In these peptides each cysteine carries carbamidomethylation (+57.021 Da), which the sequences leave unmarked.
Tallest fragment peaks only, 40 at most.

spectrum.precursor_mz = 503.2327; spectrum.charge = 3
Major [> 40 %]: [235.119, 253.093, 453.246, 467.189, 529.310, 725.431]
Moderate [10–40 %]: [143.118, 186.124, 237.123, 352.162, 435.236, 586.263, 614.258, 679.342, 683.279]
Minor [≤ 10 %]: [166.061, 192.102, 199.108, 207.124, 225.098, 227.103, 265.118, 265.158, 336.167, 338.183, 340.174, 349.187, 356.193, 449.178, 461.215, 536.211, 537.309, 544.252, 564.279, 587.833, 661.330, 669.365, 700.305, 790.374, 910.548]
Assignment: DHVDFSQPEPHTV
Confidence: 99%
Competing matches: -
Elemental formula: C66H94N18O23
Matched intensity: 62%
Bond coverage: 7 of 12
Protein match: Semaphorin-7A (Sema7a, Q9QUR8)
Location: 62-74
Taxon: Mus musculus
Observed mass: 1506.676 Da
Order taken from the database: D1-H2, S6-Q7, P8-E9, H11-V13
Assigned peaks: 235.119 [int. PH] | 253.093 [b2] | 467.189 [b4] | 453.246 [y4] | 614.258 [b5] | 435.236 [y4-H2O] | 352.162 [b3] | 679.342 [y6] | 683.279 [b6-H2O] | 586.263 [a5] | 338.183 [y3-H2O] | 356.193 [y3] | 461.215 [int. PEPH] | 227.103 [int. PE] | 207.124 [int. PH-CO] | 340.174 [y6++] | 199.108 [int. PE-CO] | 336.167 [int. PHT] | 449.178 [b4-H2O] | 661.330 [y6-H2O] | 790.374 [y7-NH3] | 564.279 [y5-H2O] | 225.098 [a2]

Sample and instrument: The peptides under study were measured in the absence of a protease digestion step. Source instrument: Q Exactive.